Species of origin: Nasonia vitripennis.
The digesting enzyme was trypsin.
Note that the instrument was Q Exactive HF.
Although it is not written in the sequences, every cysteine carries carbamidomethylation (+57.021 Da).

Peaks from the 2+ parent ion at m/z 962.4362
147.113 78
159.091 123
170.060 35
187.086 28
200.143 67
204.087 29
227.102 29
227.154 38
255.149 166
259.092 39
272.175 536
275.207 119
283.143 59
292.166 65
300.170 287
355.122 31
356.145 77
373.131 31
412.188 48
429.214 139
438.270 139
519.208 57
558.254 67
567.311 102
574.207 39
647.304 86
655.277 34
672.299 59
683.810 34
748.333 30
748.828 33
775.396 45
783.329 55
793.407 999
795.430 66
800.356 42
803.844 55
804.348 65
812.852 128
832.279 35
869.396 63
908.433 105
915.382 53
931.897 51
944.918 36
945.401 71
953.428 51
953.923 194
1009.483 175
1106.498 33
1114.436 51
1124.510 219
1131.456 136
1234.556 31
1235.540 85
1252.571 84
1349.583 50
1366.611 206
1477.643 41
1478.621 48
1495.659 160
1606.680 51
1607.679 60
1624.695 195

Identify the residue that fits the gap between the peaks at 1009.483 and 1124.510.
The gap equals 115.027 and corresponds to aspartate (D), which has a residue mass of 115.027.

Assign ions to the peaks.
147.113 [y1]; 275.207 [y2]; 438.270 [y3]; 567.311 [y4]; 793.407 [y6]; 908.433 [y7]; 1009.483 [y8]; 1124.510 [y9]; 1252.571 [y10]; 1366.611 [y11]; 683.810 [y11++]; 1495.659 [y12]; 748.333 [y12++]; 1624.695 [y13]; 812.852 [y13++]; 869.396 [y14++]; 300.170 [b2]; 429.214 [b3]; 558.254 [b4]; 672.299 [b5]; 800.356 [b6]; 915.382 [b7]; 1131.456 [b9]; 775.396 [y6-H2O]; 1106.498 [y9-H2O]; 1234.556 [y10-H2O]; 1235.540 [y10-NH3]; 1349.583 [y11-NH3]; 1477.643 [y12-H2O]; 1478.621 [y12-NH3]; 1606.680 [y13-H2O]; 1607.679 [y13-NH3]; 803.844 [y13-H2O++]; 655.277 [b5-NH3]; 783.329 [b6-NH3]; 1114.436 [b9-NH3]; 272.175 [a2]; 953.428 [precursor-H2O++]; 953.923 [precursor-NH3++]; 227.102 [int(PE)]; 259.092 [int(EE)]; 292.166 [int(YK)]; 356.145 [int(PEE)]; 519.208 [int(PEEY)]; 647.304 [int(PEEYK)]; 159.091 [imm. W]; 748.828 [y12++ isotope]; 804.348 [y13-H2O++ isotope]

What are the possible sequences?
WLEENQDTDPEEYKK
Posterior probability: 99%

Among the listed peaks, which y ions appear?
y1, y2, y3, y4, y6, y7, y8, y9, y10, y11, y12, y13 and y14.